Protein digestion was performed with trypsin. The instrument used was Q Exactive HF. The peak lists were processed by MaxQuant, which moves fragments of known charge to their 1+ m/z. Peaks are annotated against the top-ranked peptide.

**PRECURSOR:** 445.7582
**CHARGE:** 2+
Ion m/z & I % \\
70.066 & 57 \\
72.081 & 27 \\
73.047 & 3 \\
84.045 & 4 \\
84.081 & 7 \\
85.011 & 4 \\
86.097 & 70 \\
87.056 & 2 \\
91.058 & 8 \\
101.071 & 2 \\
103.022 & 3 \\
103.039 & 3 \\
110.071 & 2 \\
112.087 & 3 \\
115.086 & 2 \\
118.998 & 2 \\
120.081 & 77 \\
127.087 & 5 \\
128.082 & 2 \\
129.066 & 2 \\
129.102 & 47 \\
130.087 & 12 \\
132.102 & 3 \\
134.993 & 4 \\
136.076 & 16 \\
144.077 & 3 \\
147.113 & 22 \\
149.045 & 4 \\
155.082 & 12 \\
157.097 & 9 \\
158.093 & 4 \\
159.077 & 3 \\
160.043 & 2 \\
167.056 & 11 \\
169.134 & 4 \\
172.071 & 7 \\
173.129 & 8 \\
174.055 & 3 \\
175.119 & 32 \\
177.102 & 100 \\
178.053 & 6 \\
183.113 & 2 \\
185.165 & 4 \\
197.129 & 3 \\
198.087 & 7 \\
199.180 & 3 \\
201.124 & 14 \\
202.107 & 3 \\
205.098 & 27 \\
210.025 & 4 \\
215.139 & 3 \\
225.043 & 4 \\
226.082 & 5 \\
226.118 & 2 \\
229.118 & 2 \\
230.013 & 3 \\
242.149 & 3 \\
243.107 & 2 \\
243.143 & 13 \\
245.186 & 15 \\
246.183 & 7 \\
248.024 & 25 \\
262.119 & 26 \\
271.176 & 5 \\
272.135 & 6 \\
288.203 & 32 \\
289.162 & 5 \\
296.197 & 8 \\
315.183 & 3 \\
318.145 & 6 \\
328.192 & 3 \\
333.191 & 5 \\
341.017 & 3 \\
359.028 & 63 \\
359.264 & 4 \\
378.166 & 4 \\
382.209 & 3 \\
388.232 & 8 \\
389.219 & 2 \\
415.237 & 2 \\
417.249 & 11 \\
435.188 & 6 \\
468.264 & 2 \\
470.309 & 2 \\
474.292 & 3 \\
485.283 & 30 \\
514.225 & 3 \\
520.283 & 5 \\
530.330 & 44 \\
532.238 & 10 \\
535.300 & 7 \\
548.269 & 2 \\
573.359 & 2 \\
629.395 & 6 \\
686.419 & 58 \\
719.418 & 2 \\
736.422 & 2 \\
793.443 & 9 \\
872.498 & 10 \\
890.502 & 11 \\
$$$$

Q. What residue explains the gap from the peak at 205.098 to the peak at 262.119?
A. Difference 57.021, in line with glycine (G) (residue mass 57.021).

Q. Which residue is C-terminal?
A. Arginine [R].

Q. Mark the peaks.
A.
- y1, 175.12
- y2, 288.20
- y3, 417.25
- y4, 530.33
- y5, 629.40
- y6, 686.42
- b2, 205.10
- b3, 262.12
- y1-NH3, 158.09
- y2-NH3, 271.18
- a2, 177.10
- internal GV-CO, 129.10
- internal GV, 157.10
- imm V, 72.08
- imm E-H2O, 84.05
- imm L/I, 86.10
- imm R-NH3, 112.09
- imm F, 120.08

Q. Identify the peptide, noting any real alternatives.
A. GFGVIELR, 0.99

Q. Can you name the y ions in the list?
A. y1, y2, y3, y4, y5 and y6.

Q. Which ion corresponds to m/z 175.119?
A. That's y1 at m/z 175.119, in other words the last residue (R), charge 1+.